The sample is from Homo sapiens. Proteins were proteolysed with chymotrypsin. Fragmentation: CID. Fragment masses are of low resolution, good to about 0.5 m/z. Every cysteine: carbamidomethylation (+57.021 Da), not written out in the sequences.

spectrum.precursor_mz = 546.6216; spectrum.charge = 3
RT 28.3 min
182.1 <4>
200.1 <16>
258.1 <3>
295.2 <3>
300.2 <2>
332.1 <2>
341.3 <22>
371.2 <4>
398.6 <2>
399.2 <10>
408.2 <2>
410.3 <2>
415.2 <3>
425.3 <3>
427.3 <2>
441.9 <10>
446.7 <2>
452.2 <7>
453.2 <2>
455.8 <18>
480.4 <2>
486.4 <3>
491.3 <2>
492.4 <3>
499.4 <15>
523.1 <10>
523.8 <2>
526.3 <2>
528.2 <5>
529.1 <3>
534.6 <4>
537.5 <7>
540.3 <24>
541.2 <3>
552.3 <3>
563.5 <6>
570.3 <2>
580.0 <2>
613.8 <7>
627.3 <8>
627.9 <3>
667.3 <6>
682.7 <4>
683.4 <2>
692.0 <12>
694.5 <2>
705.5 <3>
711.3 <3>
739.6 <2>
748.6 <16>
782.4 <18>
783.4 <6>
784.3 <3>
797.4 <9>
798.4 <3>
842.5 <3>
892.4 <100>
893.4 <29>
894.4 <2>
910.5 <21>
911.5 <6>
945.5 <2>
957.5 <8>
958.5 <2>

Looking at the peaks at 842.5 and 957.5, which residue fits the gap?
The residue mass of aspartate (D) is 115.0, which matches the gap of 115.0.

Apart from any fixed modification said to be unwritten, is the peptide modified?
No.

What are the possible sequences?
AALEKSLEDTKNRY
Assignment confidence: 99%

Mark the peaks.
  182.1 y1
  452.2 y3
  627.3 y10²⁺
  692.0 y11²⁺
  748.6 y12²⁺
  499.4 y12³⁺
  523.1 y13³⁺
  842.5 b8
  957.5 b9
  453.2 y3 isotope
  958.5 b9 isotope

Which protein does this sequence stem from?
Keratin, type I cytoskeletal 9 (KRT9, P35527), residues 392 to 405.

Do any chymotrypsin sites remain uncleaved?
The chain stayed uncut after L3 and L7, which makes 2.

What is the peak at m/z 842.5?
Identity of m/z 842.5: b8 - the first 8 residues (AALEKSLE), charge 1+.

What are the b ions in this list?
b8 and b9.